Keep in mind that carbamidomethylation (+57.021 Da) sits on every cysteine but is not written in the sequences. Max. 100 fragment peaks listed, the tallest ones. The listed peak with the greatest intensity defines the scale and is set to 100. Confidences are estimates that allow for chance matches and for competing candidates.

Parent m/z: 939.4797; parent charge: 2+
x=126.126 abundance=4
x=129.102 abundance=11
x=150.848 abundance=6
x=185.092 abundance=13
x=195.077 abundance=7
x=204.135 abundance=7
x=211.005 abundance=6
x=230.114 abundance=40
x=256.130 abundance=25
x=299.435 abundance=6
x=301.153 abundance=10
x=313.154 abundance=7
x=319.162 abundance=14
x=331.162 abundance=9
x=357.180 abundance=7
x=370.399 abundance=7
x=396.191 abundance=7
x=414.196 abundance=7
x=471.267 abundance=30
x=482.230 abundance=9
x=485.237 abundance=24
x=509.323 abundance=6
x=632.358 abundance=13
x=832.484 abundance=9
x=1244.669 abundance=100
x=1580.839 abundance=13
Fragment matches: [(204.14, "y2"), (319.16, "y3"), (632.36, "y6"), (832.48, "y8"), (1244.67, "y12"), (230.11, "b2"), (331.16, "b3"), (129.10, "y1-18"), (301.15, "y3-18"), (313.15, "b3-18"), (414.20, "b4-18"), (485.24, "b5-18")]
Candidates, best first:
1. TQTTAMPDSISLSLIN[Deamidated]GK (prob. 90%)
PTMs: deamidation on N16 | Molecular formula: C79H136N20O30S | Calculated monoisotopic mass: 1876.9452 Da | Mass error: -0.2 ppm | Explained intensity: 63% | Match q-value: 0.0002 | Taxon: Trichoplusia ni | Measured neutral mass: 1876.945 Da

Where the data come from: Organisms in this study: Spodoptera frugiperda and Trichoplusia ni. Recorded for this sample: strain: High Five; material: cells; extract: tryptic peptides, high pH reversed-phase prefractionated; method: MaxQuant Andromeda peak list, HCD FTMS. The peptides result from digestion with trypsin. Charge deconvolution was applied to those fragments whose charge was readable.